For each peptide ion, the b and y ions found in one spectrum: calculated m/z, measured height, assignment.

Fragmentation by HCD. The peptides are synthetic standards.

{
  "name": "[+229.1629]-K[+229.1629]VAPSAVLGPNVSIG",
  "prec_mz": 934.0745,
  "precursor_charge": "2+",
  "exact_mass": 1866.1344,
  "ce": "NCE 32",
  "masses": [189.123, 276.155, 375.224, 556.366, 586.320, 587.428, 612.908, 641.418, 643.341, 686.497, 689.945, 746.966, 757.534, 796.500, 840.016, 941.618, 1012.656, 1111.724, 1224.808, 1281.829],
  "heights": [3, 1, 1, 100, 8, 21, 78, 87, 6, 19, 4, 49, 37, 29, 10, 5, 27, 47, 41, 26],
  "ion": ["y2", "y3", "y4", "b7++", "y6", "b1", "b8++", "b9++", "y7", "b2", "b10++", "b11++", "b3", "b12++", "b13++", "b5", "b6", "b7", "b8", "b9"]
}

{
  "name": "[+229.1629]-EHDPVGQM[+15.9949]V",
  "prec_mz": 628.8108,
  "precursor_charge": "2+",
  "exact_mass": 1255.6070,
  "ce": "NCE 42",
  "masses": [265.122, 354.679, 359.213, 404.214, 432.724, 496.272, 496.754, 611.299, 708.351, 807.420, 864.441, 992.500],
  "heights": [17, 29, 17, 11, 7, 17, 4, 100, 12, 7, 9, 3],
  "ion": ["y2", "b4++", "b1", "b5++", "b6++", "b2", "b7++", "b3", "b4", "b5", "b6", "b7"]
}

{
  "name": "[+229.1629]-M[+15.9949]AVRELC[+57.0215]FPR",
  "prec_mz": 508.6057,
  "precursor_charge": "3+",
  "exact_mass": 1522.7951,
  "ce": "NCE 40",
  "masses": [136.589, 175.119, 210.124, 272.172, 290.139, 346.681, 352.210, 377.206, 416.731, 419.240, 448.243, 489.253, 538.787, 547.311, 553.288, 574.306, 579.271, 626.823, 692.355, 821.397, 1147.604],
  "heights": [1, 57, 3, 49, 3, 1, 2, 11, 4, 33, 16, 7, 18, 5, 8, 100, 82, 1, 54, 52, 5],
  "ion": ["y2++", "y1", "y3++", "y2", "y4++", "y5++", "b4++", "b1", "b5++", "y3", "b2", "y7++", "y8++", "b3", "b7++", "y9++", "y4", "b8++", "y5", "y6", "y9"]
}

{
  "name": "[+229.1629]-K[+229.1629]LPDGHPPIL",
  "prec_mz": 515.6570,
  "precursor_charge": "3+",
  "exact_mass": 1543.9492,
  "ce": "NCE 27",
  "masses": [342.239, 350.760, 439.292, 456.800, 485.310, 553.840, 602.366, 633.372],
  "heights": [4, 3, 47, 10, 4, 100, 2, 1],
  "ion": ["y3", "b2++", "y4", "b4++", "b5++", "b6++", "b7++", "y6"]
}

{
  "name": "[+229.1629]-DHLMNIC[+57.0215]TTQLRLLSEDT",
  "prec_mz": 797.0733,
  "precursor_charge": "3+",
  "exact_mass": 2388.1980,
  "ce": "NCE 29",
  "masses": [120.066, 235.092, 241.632, 298.174, 345.197, 363.694, 420.715, 477.257, 482.256, 557.273, 595.340, 726.381, 833.436, 840.424, 856.942, 913.484, 946.520, 953.508, 970.026, 1013.542, 1074.579, 1078.064, 1135.577, 1175.627, 1276.674, 1436.705],
  "heights": [10, 16, 4, 20, 11, 15, 100, 30, 24, 8, 17, 14, 10, 20, 15, 12, 9, 15, 24, 8, 7, 15, 9, 9, 12, 13],
  "ion": ["y1", "y2", "b2++", "b3++", "b1", "b4++", "b5++", "b6++", "b2", "b7++", "b3", "b4", "y7", "b5", "b12++", "b13++", "y8", "b6", "b14++", "b15++", "y9", "b16++", "b17++", "y10", "y11", "y12"]
}